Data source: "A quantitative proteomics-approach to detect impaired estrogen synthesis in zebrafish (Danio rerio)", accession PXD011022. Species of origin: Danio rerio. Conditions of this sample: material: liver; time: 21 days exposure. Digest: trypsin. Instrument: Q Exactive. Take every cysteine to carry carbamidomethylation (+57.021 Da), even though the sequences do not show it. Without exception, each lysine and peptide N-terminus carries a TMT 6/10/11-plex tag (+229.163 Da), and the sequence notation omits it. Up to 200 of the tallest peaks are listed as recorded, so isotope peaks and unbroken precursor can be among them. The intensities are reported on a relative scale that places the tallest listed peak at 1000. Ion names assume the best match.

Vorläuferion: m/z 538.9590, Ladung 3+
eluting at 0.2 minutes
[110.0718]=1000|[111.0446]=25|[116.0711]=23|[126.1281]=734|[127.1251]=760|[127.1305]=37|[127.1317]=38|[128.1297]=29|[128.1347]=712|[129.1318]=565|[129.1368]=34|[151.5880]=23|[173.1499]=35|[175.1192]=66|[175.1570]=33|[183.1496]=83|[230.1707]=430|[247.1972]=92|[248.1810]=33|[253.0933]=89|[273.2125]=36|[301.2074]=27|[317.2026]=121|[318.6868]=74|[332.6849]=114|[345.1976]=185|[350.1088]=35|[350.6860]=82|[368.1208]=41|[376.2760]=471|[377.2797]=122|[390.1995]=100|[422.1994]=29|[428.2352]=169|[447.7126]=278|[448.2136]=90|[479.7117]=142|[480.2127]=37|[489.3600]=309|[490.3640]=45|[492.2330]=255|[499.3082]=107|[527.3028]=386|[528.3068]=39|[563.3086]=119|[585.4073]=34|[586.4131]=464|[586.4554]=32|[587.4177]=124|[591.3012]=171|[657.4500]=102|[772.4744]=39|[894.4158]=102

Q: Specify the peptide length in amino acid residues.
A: 10 residues long.

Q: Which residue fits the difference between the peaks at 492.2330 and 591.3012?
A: Peak-to-peak difference 99.0682; matches valine (V), residue mass 99.0684.

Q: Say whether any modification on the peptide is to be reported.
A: Yes, it has oxidation on M2.

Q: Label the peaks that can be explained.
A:
mz,ion
110.0718,H immonium
126.1281,tag reporter
127.1251,tag reporter
127.1305,tag reporter
127.1317,tag reporter
128.1297,tag reporter
128.1347,tag reporter
129.1318,tag reporter
129.1368,tag reporter
230.1707,cleaved tag
253.0933,int HD
317.2026,a1
345.1976,b1
368.1208,int HDD
376.2760,y1
377.2797,y1 iso1
422.1994,b5^2
428.2352,b2-CH4SO
479.7117,b6^2
480.2127,b6^2 iso1
489.3600,y2
490.3640,y2 iso1
492.2330,b2
527.3028,b3-CH4SO
528.3068,b3-CH4SO iso1
563.3086,a3
586.4131,y3
587.4177,y3 iso1
591.3012,b3
657.4500,y4
772.4744,y5
894.4158,b6-CH4SO

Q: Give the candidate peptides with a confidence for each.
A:
1. DM[+15.9949]VHDDAPLK, probability 90%

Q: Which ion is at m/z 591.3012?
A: At m/z 591.3012: b3, corresponding to the first 3 residues (DMV), charge 1+.

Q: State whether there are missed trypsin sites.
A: No, none.